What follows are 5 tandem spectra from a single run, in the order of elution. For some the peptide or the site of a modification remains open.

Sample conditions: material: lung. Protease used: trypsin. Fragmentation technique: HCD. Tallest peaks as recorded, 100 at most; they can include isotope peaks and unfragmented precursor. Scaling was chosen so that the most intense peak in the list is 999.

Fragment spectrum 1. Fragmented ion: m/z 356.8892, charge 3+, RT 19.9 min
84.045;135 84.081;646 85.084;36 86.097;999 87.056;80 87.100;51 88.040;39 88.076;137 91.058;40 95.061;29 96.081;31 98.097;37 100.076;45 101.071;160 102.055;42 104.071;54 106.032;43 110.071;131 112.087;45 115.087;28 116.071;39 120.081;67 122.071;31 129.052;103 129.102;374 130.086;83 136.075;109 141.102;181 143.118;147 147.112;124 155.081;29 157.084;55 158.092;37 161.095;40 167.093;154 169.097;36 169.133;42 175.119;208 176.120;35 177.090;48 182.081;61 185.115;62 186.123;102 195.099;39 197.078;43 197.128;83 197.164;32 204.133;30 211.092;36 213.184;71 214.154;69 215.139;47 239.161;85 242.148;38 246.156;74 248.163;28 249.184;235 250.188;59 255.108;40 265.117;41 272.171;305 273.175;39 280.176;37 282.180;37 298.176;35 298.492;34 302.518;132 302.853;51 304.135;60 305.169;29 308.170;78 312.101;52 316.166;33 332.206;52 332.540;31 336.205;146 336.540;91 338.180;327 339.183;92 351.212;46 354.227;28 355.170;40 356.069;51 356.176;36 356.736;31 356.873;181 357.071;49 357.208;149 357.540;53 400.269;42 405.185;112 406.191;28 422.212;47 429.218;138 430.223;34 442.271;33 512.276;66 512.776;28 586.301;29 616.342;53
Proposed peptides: unknown
Precursor neutral mass: 1067.646 Da

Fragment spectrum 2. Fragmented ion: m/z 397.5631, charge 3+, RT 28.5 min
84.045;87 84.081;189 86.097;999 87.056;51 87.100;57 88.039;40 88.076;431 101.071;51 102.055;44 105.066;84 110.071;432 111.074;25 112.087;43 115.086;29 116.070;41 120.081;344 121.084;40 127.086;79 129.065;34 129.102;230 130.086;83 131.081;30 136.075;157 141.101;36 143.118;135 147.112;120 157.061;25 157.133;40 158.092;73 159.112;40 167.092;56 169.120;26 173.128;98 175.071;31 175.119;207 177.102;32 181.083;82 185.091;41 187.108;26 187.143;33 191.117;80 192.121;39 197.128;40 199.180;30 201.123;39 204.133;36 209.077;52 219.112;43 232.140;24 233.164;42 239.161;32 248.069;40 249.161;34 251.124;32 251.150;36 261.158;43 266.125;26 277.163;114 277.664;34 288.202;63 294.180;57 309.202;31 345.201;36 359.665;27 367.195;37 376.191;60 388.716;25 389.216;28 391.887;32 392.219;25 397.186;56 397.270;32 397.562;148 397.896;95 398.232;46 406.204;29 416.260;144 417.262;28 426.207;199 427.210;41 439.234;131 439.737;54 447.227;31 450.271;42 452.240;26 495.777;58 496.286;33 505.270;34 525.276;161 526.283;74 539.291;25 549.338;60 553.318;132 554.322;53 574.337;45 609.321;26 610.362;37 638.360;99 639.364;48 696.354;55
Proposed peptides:
1. (+57.02)-RPDVLHQLR [0.45]
2. RPD(+57.02)VLHQLR [0.10]
The fragments leave the site open.
Precursor neutral mass: 1189.667 Da
Marked peaks (top candidate): y1 at 175.119; y2 at 288.202; y3 at 416.260; y4 at 553.318; y4++ at 277.163; b3 at 426.207; b4 at 525.276; b5 at 638.360; b7++ at 452.240; y1-NH3 at 158.092; a5 at 610.362; p-NH3+++ at 391.887; p+++ at 397.562; immonium Q-NH3 at 84.045; immonium L/I at 86.097; immonium D at 88.039; immonium Q at 101.071; immonium H at 110.071; immonium R-NH3 at 112.087; immonium L/I isotope at 87.100; immonium H isotope at 111.074; y4++ isotope at 277.664; p-NH3+++ isotope at 392.219; p+++ isotope at 397.896; p+++ 2nd isotope at 398.232; y3 isotope at 417.262; b3 isotope at 427.210; b4 isotope at 526.283; y4 isotope at 554.322; b5 isotope at 639.364

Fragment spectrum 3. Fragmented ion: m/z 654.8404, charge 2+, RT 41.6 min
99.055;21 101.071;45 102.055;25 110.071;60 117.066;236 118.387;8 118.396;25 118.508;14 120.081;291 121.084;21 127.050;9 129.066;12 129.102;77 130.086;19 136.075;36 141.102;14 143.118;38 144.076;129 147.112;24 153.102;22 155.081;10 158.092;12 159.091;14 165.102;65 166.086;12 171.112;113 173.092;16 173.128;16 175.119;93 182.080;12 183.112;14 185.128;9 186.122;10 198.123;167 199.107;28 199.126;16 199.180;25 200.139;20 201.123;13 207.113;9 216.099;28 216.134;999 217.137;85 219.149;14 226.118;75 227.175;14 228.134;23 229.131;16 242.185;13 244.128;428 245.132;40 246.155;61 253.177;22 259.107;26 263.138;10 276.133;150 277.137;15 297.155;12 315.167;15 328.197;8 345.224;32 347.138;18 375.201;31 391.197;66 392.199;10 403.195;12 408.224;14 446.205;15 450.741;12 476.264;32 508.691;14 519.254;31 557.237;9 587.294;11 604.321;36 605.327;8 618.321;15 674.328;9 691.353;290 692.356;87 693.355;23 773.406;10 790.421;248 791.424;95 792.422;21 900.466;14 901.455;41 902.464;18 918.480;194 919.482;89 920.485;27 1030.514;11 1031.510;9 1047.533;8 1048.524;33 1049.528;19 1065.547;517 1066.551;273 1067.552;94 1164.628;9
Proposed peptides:
1. (+57.02)-SVFQVSQMVAR [0.70]
Precursor neutral mass: 1307.666 Da
Marked peaks: y1 at 175.119; y2 at 246.155; y3 at 345.224; y4 at 476.264; y5 at 604.321; y6 at 691.353; y7 at 790.421; y8 at 918.480; y9 at 1065.547; b2 at 244.128; b3 at 391.197; b4 at 519.254; b5 at 618.321; y1-NH3 at 158.092; y2-NH3 at 229.131; y3-NH3 at 328.197; y5-NH3 at 587.294; y6-NH3 at 674.328; y8-H2O at 900.466; y8-NH3 at 901.455; y8-H2O++ at 450.741; y9-H2O at 1047.533; y9-NH3 at 1048.524; b2-H2O at 226.118; a1 at 117.066; a2 at 216.134; int(VA-CO) at 143.118; int(VA) at 171.112; int(QV-CO) at 200.139; int(SQ) at 216.099; int(QV) at 228.134; int(FQ) at 276.133; int(QVS-H2O) at 297.155; int(QVS) at 315.167; int(SQM) at 347.138; int(VFQ) at 375.201; int(VSQM) at 446.205; immonium Q at 101.071; immonium F at 120.081; immonium F isotope at 121.084; a2 isotope at 217.137; b2 isotope at 245.132; int(FQ) isotope at 277.137; b3 isotope at 392.199; y5 isotope at 605.327; y6 isotope at 692.356; y6 2nd isotope at 693.355; y7 isotope at 791.424; y7 2nd isotope at 792.422; y8-NH3 isotope at 902.464; y8 isotope at 919.482; y8 2nd isotope at 920.485; y9-NH3 isotope at 1049.528; y9 isotope at 1066.551; y9 2nd isotope at 1067.552

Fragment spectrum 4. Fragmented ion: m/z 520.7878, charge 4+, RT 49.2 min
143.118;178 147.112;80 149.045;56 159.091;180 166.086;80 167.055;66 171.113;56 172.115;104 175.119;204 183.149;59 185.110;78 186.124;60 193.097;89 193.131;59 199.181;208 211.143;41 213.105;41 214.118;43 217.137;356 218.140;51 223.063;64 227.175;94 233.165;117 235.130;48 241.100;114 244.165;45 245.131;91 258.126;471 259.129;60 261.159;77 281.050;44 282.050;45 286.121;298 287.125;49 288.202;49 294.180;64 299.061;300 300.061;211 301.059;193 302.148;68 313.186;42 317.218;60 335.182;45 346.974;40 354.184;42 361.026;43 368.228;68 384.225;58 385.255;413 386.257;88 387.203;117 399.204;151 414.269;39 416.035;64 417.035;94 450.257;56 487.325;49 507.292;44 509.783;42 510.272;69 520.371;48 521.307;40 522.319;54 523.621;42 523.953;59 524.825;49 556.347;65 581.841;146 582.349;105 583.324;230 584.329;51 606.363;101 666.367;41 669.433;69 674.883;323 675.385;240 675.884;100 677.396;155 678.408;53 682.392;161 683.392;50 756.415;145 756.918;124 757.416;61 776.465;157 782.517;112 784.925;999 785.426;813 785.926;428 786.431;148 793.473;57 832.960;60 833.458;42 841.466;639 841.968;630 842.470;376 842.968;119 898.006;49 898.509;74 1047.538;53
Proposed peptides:
1. (+57.02)-PMILGYWNVRGLTHPIR [0.70]
Precursor neutral mass: 2079.122 Da
Marked peaks: y1 at 175.119; y2 at 288.202; y3 at 385.255; y3++ at 193.131; y7 at 793.473; y9++ at 524.825; y10++ at 581.841; y11++ at 674.883; y11+++ at 450.257; y12++ at 756.415; y13++ at 784.925; y13+++ at 523.621; y14++ at 841.466; y15++ at 898.006; b2 at 286.121; b3 at 399.204; y3-NH3 at 368.228; y11-NH3++ at 666.367; y14-NH3++ at 832.960; a2 at 258.126; int(LG-CO) at 143.118; int(LG) at 171.113; int(PI-CO) at 183.149; int(NV-CO) at 186.124; int(IL-CO) at 199.181; int(PI) at 211.143; int(NV) at 214.118; int(MI-CO) at 217.137; int(IL) at 227.175; int(MI) at 245.131; immonium W at 159.091; int(MI-CO) isotope at 218.140; a2 isotope at 259.129; b2 isotope at 287.125; y3 isotope at 386.257; y13+++ isotope at 523.953; y10++ isotope at 582.349; y11++ isotope at 675.385; y11++ 2nd isotope at 675.884; y12++ isotope at 756.918; y12++ 2nd isotope at 757.416; y13++ isotope at 785.426; y13++ 2nd isotope at 785.926; y13++ 3rd isotope at 786.431; y14-NH3++ isotope at 833.458; y14++ isotope at 841.968; y14++ 2nd isotope at 842.470; y14++ 3rd isotope at 842.968; y15++ isotope at 898.509

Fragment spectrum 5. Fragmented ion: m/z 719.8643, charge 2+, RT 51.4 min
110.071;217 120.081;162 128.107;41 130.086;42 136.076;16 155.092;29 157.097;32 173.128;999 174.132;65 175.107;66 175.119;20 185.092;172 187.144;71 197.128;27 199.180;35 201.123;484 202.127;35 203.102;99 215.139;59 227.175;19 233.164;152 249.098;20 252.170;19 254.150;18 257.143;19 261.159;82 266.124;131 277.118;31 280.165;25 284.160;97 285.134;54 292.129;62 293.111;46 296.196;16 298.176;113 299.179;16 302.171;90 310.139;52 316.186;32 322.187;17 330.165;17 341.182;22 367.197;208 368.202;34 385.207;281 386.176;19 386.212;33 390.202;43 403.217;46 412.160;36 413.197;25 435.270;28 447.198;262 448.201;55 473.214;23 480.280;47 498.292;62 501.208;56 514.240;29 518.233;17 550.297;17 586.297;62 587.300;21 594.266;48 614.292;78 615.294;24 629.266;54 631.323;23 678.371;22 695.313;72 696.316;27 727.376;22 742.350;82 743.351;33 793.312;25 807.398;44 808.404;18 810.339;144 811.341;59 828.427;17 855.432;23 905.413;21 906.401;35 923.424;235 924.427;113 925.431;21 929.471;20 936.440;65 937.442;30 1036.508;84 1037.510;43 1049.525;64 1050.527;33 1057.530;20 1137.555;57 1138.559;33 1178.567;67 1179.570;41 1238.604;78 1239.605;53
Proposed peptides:
1. SITTIIDTFHQY [0.99]
Calculated monoisotopic mass: 1437.7140 Da; Backbone bonds with an ion: 9 of 11; Precursor neutral mass: 1437.714 Da
Marked peaks: y2 at 310.139; y3 at 447.198; y4 at 594.266; y5 at 695.313; y6 at 810.339; y7 at 923.424; y8 at 1036.508; y9 at 1137.555; y10 at 1238.604; b2 at 201.123; b3 at 302.171; b4 at 403.217; y2-H2O at 292.129; y2-NH3 at 293.111; y6-NH3 at 793.312; y7-H2O at 905.413; y7-NH3 at 906.401; b3-H2O at 284.160; b4-H2O at 385.207; b5-H2O at 498.292; a2 at 173.128; int(TT-CO) at 175.107; int(TT-H2O) at 185.092; int(IT-CO) at 187.144; int(IT-H2O) at 197.128; int(II-CO) at 199.180; int(TT) at 203.102; int(IT) at 215.139; int(II) at 227.175; int(HQ) at 266.124; int(FH) at 285.134; int(ITT-H2O) at 298.176; int(ITT) at 316.186; int(IDT) at 330.165; int(DTFH) at 501.208; int(TFHQ) at 514.240; immonium H at 110.071; immonium F at 120.081; immonium Y at 136.076; a2 isotope at 174.132; b2 isotope at 202.127; int(ITT-H2O) isotope at 299.179; b4-H2O isotope at 386.212; y3 isotope at 448.201; y5 isotope at 696.316; y6 isotope at 811.341; y7 isotope at 924.427; y7 2nd isotope at 925.431; y8 isotope at 1037.510; y9 isotope at 1138.559; y10 isotope at 1239.605